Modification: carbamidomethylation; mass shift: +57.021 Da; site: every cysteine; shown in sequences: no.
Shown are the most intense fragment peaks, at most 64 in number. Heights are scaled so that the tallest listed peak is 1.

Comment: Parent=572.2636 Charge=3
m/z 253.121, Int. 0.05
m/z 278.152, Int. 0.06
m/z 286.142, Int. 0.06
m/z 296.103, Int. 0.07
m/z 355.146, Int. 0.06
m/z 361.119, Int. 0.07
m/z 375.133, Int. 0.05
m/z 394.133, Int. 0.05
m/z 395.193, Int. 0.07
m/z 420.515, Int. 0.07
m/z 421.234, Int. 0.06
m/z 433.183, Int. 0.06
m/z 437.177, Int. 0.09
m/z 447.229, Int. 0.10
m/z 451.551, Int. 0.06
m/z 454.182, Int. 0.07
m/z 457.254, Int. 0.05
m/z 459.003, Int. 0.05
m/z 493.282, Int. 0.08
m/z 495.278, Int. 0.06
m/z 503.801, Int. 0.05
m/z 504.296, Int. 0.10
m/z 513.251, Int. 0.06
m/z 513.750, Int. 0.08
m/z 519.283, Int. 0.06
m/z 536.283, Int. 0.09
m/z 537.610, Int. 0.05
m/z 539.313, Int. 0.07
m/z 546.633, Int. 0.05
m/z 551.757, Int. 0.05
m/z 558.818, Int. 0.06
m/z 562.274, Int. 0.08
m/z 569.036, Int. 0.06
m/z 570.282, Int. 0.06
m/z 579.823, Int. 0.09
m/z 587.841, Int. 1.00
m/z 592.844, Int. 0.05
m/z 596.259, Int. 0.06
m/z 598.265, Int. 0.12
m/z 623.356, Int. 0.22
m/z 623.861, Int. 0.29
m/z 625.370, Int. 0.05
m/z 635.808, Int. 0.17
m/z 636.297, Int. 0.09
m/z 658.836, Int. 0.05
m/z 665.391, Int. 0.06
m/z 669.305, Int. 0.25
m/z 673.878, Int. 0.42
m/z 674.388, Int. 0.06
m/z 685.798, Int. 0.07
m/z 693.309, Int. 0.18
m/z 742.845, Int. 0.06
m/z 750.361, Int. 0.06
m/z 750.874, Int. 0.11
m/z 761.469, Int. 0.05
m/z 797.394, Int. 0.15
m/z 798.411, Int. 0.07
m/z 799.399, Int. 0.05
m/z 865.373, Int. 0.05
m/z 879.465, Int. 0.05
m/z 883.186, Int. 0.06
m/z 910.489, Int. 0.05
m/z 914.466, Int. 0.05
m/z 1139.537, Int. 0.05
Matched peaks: y4 (598.265), y5 (669.305), y6 (797.394), y7 (910.489), y8++ (513.251), y9 (1139.537), y9++ (570.282), y10++ (635.808), y11++ (693.309), y7-NH3++ (447.229)
Best candidate: SEIDMNDIKACYQK (99%)
Molecular formula: C71H115N19O26S2; Monoisotopic mass: 1713.7702 Da; Mass error: -0.7 ppm; Bond coverage: 8 of 13; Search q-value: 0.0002; Observed mass: 1713.769 Da; Order not fixed by the main ion series: S1-I3, C11-K14

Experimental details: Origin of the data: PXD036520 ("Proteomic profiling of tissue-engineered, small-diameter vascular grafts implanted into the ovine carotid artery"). The biological material was derived from Ovis aries. The peptides result from digestion with trypsin. Measurements were performed with timsTOF Pro as the instrument.